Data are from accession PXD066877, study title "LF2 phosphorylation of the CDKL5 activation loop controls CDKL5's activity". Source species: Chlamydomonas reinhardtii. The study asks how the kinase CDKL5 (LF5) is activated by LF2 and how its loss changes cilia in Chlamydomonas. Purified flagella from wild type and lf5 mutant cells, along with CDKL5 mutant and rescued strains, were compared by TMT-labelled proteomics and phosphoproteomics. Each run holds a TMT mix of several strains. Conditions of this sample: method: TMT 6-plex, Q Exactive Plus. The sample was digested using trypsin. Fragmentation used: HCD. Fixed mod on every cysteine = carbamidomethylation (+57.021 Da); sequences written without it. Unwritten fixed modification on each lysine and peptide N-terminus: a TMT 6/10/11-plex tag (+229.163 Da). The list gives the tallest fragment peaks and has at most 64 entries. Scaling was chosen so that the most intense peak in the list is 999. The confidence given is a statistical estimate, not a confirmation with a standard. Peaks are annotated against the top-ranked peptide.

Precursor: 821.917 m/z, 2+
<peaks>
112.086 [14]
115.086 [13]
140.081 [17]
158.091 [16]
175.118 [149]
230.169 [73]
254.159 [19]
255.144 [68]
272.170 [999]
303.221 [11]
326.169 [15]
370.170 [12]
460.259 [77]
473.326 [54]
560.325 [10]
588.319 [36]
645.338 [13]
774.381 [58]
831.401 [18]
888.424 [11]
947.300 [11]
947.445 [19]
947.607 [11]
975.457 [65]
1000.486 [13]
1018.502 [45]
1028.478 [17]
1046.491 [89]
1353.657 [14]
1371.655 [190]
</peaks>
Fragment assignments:
* 175.118 = y1
* 272.170 = y2
* 460.259 = b2
* 588.319 = b3
* 645.338 = b4
* 774.381 = b5
* 831.401 = b6
* 888.424 = b7
* 975.457 = b8
* 1046.491 = b9
* 1371.655 = b12
* 158.091 = y1-NH3
* 254.159 = y2-H2O
* 255.144 = y2-NH3
* 370.170 = y3-NH3
* 1028.478 = b9-H2O
* 303.221 = a1
* 560.325 = a3
* 1018.502 = a9
* 326.169 = internal-PLD
* 112.086 = Imm-R-NH3
* 230.169 = tag ion
Proposed peptides:
1. TEQGEGGSAPLDPR (99%)
Modified residues: only the fixed ones | Molecular formula: C65[13C]4H112N19[15N]O26 | Calculated monoisotopic mass: 1641.8161 Da | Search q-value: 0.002 | Source protein: spermidine synthase (CHLRE_12g558450v5, A8JGX0) | Protein's organism: Chlamydomonas reinhardtii | Order not fixed by the main ion series: T1-E2, P10-D12